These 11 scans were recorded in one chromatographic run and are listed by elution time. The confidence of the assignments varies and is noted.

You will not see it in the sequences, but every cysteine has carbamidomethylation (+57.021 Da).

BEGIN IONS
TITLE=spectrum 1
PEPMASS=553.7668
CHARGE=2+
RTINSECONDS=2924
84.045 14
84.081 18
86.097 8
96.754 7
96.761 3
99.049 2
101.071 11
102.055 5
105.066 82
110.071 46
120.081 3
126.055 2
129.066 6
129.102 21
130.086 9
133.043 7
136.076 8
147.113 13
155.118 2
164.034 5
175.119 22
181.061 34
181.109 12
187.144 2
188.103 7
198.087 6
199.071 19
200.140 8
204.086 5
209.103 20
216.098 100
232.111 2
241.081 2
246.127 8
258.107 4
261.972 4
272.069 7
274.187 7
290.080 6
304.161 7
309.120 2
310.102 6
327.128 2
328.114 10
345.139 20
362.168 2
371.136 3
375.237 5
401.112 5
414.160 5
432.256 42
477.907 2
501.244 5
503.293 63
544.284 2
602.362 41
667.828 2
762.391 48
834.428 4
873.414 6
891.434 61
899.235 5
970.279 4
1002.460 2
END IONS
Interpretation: SQECVAGTVR
Probability correct: 99%
Close rivals: none close
Bond coverage: 8 of 9 | Residues whose order the peaks leave open: S1-Q2
Fragment ions: imm E-H2O (84.045) | imm Q (101.071) | imm E (102.055) | internal AG (129.066) | imm C(cam) (133.043) | y1 (175.119) | a2 (188.103) | b2-H2O (198.087) | b2-NH3 (199.071) | b2 (216.098) | internal QE (258.107) | internal EC-H2O (272.069) | y2 (274.187) | internal EC (290.080) | b3-H2O (327.128) | b3-NH3 (328.114) | b3 (345.139) | y3 (375.237) | y4 (432.256) | y9-H2O++ (501.244) | y5 (503.293) | y6 (602.362) | y7 (762.391) | y8 (891.434) | y9-NH3 (1002.460)

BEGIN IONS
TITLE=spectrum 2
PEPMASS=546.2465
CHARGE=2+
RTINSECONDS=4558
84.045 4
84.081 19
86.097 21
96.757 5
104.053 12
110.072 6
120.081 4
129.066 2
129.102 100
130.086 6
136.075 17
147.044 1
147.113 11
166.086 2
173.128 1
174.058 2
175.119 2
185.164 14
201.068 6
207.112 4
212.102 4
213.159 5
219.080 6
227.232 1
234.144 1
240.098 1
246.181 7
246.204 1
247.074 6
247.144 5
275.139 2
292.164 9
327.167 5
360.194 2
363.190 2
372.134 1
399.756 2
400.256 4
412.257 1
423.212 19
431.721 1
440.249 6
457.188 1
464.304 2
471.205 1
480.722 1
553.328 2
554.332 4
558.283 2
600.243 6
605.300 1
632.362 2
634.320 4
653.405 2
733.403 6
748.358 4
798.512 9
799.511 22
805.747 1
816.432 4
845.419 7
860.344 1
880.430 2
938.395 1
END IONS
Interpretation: MDPNCVEVK
Probability correct: 99%
Close rivals: none close
Bond coverage: 6 of 8 | Residues whose order the peaks leave open: C5-E7
Fragment ions: imm E-H2O (84.045) | imm K-NH3 (84.081) | imm M (104.053) | y1-H2O (129.102) | y1-NH3 (130.086) | y1 (147.113) | a2 (219.080) | y2 (246.181) | b2 (247.074) | y7++ (423.212) | y8++ (480.722) | y5 (634.320) | y6 (748.358) | y7 (845.419)

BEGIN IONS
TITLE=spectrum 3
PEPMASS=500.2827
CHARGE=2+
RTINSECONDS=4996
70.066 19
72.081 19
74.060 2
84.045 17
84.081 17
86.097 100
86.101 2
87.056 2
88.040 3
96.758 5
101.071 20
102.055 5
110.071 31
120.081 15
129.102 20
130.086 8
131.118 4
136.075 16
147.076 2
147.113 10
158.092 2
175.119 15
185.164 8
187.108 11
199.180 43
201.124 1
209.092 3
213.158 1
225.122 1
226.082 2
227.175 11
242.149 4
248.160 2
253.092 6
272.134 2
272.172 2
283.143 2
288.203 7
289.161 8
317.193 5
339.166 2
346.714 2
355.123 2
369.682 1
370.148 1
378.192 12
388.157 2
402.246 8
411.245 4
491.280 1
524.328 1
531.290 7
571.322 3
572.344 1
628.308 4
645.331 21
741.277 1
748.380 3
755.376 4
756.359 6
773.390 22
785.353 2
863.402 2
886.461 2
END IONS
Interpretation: LLQENNLR
Probability correct: 95%
Close rivals: none close
Bond coverage: 5 of 7 | Residues whose order the peaks leave open: E4-N5
Fragment ions: imm E-H2O (84.045) | imm L/I (86.097) | imm N (87.056) | imm Q (101.071) | imm E (102.055) | y1-NH3 (158.092) | y1 (175.119) | a2 (199.180) | b2 (227.175) | internal LQ (242.149) | y2 (288.203) | y6-H2O++ (378.192) | y3 (402.246) | p-H2O++ (491.280) | y5-NH3 (628.308) | y5 (645.331) | y6-H2O (755.376) | y6-NH3 (756.359) | y6 (773.390)

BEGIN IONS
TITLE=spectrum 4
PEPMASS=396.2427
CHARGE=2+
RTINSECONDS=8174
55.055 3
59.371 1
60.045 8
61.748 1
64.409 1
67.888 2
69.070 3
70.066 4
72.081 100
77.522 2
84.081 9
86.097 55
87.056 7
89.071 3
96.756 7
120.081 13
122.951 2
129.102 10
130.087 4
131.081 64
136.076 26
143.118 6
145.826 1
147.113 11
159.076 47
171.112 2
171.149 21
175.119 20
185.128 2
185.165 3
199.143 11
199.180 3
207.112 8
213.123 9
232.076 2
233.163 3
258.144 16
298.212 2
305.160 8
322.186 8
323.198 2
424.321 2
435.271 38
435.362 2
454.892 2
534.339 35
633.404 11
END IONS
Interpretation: SAVVLFR
Probability correct: 98%
Close rivals: none close
Bond coverage: 5 of 6 | Residues whose order the peaks leave open: S1-A2
Fragment ions: a1 (60.045) | imm V (72.081) | imm L/I (86.097) | imm F (120.081) | a2 (131.081) | internal AV-CO (143.118) | b2 (159.076) | internal AV (171.112) | internal VV-CO (171.149) | y1 (175.119) | internal VV (199.143) | b3 (258.144) | y2-NH3 (305.160) | y2 (322.186) | y3 (435.271) | y4 (534.339) | y5 (633.404)

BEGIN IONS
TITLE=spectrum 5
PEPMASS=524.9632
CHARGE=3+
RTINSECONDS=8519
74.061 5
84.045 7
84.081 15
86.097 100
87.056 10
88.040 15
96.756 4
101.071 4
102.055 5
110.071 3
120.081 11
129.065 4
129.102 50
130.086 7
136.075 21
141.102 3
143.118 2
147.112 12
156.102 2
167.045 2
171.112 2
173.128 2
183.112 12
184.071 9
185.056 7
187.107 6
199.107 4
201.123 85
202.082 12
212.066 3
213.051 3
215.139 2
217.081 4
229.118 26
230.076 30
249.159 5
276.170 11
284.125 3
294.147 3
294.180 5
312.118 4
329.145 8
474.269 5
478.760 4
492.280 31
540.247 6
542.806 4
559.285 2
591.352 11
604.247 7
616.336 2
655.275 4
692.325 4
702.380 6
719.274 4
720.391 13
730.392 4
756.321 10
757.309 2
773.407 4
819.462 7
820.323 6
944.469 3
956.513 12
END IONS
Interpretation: LDIFKPNQQTLQK
Probability correct: 99%
Close rivals: none close
Bond coverage: 6 of 12 | Residues whose order the peaks leave open: K5-Q8, Q9-Q12
Fragment ions: y1++ (74.061) | imm Q-NH3 (84.045) | imm K-NH3 (84.081) | imm L/I (86.097) | imm N (87.056) | imm D (88.040) | imm Q (101.071) | imm F (120.081) | y1-H2O (129.102) | y1-NH3 (130.086) | y1 (147.112) | a2 (201.123) | b2 (229.118) | b8++ (478.760) | y9++ (542.806) | y10++ (616.336) | y12++ (730.392) | b8 (956.513)

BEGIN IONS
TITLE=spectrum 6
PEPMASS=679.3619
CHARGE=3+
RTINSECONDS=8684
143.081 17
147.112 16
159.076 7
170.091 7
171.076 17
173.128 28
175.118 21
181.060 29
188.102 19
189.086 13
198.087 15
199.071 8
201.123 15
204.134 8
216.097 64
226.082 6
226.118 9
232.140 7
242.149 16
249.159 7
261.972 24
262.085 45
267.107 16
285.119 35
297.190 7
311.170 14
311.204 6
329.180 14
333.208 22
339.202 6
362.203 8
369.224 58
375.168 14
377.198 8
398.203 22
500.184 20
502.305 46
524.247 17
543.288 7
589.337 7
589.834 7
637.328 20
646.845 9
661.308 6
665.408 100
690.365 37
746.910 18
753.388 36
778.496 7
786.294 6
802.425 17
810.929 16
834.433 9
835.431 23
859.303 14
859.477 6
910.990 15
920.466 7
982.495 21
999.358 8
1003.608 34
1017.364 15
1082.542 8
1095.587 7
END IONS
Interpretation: NTSLQISDSSPGAIPAKPPR
Probability correct: 99%
Close rivals: none close
Bond coverage: 12 of 19 | Residues whose order the peaks leave open: N1-T2, S3-L4, P11-A13, P15-A16
Fragment ions: internal TS-H2O (171.076) | internal SL-CO (173.128) | y1 (175.118) | a2 (188.102) | internal TS (189.086) | b2-H2O (198.087) | b2-NH3 (199.071) | internal SL (201.123) | b2 (216.097) | internal PGA (226.118) | internal LQ (242.149) | y4++ (249.159) | b3-H2O (285.119) | internal PAK (297.190) | internal SLQ-H2O (311.170) | internal SLQ (329.180) | y6++ (333.208) | internal PGAI (339.202) | y3 (369.224) | b4-H2O (398.203) | y10++ (502.305) | y12++ (589.337) | y12++ M+1 (589.834) | y13++ (646.845) | y6 (665.408) | y14++ (690.365) | y15++ (746.910) | y7 (778.496) | y16-NH3++ (802.425) | y16++ (810.929) | b17++ (834.433) | y18++ (910.990) | y10 (1003.608)

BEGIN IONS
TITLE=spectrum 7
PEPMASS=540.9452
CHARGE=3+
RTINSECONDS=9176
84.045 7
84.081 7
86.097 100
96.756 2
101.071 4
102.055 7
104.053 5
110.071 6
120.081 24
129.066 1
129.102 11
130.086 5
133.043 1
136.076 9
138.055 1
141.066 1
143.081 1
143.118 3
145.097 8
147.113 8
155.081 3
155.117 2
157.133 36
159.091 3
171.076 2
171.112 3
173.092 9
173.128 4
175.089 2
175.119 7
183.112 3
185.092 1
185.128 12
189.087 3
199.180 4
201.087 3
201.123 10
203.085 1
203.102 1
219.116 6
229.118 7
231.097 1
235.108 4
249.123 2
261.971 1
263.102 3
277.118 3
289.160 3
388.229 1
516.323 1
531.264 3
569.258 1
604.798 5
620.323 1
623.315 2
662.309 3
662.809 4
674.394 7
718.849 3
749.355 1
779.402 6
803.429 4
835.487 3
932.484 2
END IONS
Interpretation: AILDFEEEGTKVNR
Probability correct: 99%
Close rivals: none close
Bond coverage: 11 of 13 | Residues whose order the peaks leave open: A1-I2, G9-T10
Fragment ions: imm E-H2O (84.045) | imm K-NH3 (84.081) | imm L/I (86.097) | imm E (102.055) | imm F (120.081) | a2 (157.133) | y1 (175.119) | b2 (185.128) | internal LD-CO (201.123) | internal LD (229.118) | internal DF-CO (235.108) | internal FE-CO (249.123) | internal DF (263.102) | internal FE (277.118) | y2 (289.160) | y3 (388.229) | y4 (516.323) | y9++ (531.264) | y10++ (604.798) | y11++ (662.309) | y11++ M+1 (662.809) | y6 (674.394) | y12++ (718.849) | y7 (803.429) | y8 (932.484)

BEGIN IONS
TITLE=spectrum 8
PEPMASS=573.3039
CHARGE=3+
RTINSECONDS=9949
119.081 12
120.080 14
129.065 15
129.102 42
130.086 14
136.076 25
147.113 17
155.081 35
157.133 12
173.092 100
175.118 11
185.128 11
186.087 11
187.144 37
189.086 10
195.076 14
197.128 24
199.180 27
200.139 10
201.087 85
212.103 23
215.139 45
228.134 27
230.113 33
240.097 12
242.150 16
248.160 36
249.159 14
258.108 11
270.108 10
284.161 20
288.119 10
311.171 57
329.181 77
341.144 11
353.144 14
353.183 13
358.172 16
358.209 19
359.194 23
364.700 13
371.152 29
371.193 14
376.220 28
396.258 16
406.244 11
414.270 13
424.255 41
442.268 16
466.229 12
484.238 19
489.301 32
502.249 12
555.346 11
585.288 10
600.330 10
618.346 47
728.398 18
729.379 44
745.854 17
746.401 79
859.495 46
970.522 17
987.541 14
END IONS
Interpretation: AESTITQQIQEIQTK
Probability correct: 99%
Close rivals: none close
Bond coverage: 11 of 14 | Residues whose order the peaks leave open: A1-E2, T4-I5, T6-Q7
Fragment ions: y1-H2O (129.102) | y1-NH3 (130.086) | y1 (147.113) | a2 (173.092) | internal TI-CO (187.144) | internal ST (189.086) | internal TI-H2O (197.128) | b2 (201.087) | internal TQ-H2O (212.103) | internal TI (215.139) | internal TQ (230.113) | internal QE-H2O (240.097) | internal QI (242.150) | y2 (248.160) | internal QE (258.108) | b3-H2O (270.108) | b3 (288.119) | internal IQE-H2O (353.183) | internal TQQ (358.172) | y3-H2O (358.209) | y3-NH3 (359.194) | y6-H2O++ (364.700) | b4-H2O (371.152) | internal IQE (371.193) | y3 (376.220) | b5-H2O (484.238) | y4 (489.301) | b5 (502.249) | b6-H2O (585.288) | y5-H2O (600.330) | y5 (618.346) | y6-H2O (728.398) | y6-NH3 (729.379) | y6 (746.401) | y7 (859.495) | y8-NH3 (970.522) | y8 (987.541)

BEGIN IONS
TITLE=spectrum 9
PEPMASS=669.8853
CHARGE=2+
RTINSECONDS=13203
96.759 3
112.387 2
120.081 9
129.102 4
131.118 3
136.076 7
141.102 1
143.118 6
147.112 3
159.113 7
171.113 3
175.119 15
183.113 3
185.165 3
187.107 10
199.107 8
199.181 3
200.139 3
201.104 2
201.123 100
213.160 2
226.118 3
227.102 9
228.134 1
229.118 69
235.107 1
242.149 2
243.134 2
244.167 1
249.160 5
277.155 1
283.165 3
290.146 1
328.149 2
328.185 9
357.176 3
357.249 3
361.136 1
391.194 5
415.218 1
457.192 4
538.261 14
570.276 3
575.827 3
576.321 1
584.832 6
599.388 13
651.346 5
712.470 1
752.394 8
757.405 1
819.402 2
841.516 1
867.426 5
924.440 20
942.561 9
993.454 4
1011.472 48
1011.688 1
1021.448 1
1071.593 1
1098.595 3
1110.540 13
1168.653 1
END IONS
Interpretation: AVPETEIPLTLR
Probability correct: 90%
Close rivals: none close
Bond coverage: 6 of 11 | Residues whose order the peaks leave open: A1-V2, P3-E4, P8-L11
Fragment ions: a2 (143.118) | b2 (171.113) | y1 (175.119) | y10-H2O++ (575.827) | y10-NH3++ (576.321) | y10++ (584.832) | y5 (599.388) | y6 (712.470) | y7 (841.516) | y8 (942.561) | y10 (1168.653)

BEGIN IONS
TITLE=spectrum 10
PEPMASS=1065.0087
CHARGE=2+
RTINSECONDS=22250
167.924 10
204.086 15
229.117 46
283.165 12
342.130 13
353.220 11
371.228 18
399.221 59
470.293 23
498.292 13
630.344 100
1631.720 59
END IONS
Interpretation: VELGVPDEMWDDIPAEVSK
Probability correct: 60%
Close rivals: none close
Fragment ions: b2 (229.117) | internal PDE (342.130) | a4 (371.228) | b4 (399.221) | a5 (470.293) | b5 (498.292) | y6 (630.344) | y14 (1631.720)

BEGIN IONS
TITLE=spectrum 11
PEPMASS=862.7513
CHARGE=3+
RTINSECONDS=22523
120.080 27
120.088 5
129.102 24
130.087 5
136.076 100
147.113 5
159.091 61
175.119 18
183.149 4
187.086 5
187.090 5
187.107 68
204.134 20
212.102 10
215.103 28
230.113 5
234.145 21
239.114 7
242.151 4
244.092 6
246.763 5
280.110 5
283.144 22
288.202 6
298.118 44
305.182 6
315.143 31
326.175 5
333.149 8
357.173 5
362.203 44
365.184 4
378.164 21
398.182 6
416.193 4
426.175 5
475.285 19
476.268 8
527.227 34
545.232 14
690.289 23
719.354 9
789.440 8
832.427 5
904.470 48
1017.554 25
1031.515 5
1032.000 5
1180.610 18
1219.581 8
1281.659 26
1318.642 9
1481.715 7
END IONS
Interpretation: DVYFTGIATHYVGSQDINELESK
Probability correct: 99%
Close rivals: none close
Bond coverage: 11 of 22 | Residues whose order the peaks leave open: D1-V2, T5-H10, G13-D16, N18-E19, L20-E21
Fragment ions: imm F (120.080) | y1-H2O (129.102) | y1-NH3 (130.087) | imm Y (136.076) | y1 (147.113) | a2 (187.107) | b2 (215.103) | y2 (234.145) | internal GIA (242.151) | internal QDI (357.173) | b3 (378.164) | y4 (476.268) | y6 (719.354) | y7 (832.427) | y19++ (1031.515) | y11 (1219.581) | y12 (1318.642) | y13 (1481.715)

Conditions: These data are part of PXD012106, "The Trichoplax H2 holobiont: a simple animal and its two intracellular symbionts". Sampled organism(s): Trichoplax sp. H2. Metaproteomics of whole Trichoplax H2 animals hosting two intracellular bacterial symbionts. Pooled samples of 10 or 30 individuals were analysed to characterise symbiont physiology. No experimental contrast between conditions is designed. Sample details: material: whole animals. Cleavage enzyme: trypsin. Data were collected with HCD fragmentation on Q Exactive.